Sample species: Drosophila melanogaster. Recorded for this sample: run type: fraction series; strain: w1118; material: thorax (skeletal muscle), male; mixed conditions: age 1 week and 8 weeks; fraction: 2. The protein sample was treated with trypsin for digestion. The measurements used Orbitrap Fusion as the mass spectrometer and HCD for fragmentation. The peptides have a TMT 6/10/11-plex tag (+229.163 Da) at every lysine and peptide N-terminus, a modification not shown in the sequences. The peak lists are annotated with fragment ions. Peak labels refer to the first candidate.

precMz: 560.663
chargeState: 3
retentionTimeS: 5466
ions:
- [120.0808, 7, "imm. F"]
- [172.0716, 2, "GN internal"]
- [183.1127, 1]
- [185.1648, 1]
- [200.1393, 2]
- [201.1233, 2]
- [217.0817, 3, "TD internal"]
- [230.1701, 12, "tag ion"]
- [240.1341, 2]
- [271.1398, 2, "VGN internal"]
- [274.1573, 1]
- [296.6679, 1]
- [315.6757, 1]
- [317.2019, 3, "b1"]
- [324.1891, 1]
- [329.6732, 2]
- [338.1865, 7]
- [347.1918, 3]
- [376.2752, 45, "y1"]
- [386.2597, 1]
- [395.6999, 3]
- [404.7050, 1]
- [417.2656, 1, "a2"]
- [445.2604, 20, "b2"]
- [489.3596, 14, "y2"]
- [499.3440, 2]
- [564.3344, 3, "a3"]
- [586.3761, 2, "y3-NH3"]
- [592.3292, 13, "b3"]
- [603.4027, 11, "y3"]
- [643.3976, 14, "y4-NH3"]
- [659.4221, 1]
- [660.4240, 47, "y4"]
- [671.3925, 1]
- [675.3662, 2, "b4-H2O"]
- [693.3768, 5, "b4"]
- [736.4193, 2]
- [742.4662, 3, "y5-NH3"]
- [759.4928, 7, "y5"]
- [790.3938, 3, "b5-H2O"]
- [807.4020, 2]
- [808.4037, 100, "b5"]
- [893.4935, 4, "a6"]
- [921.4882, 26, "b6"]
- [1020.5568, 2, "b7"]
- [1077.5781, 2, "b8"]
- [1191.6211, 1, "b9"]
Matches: {"SQFTDLVGNIK": "firm"}
Modifications: only the fixed ones | Calculated monoisotopic mass: 1678.9660 Da | Explained intensity: 90% | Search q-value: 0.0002 | Organism: Drosophila melanogaster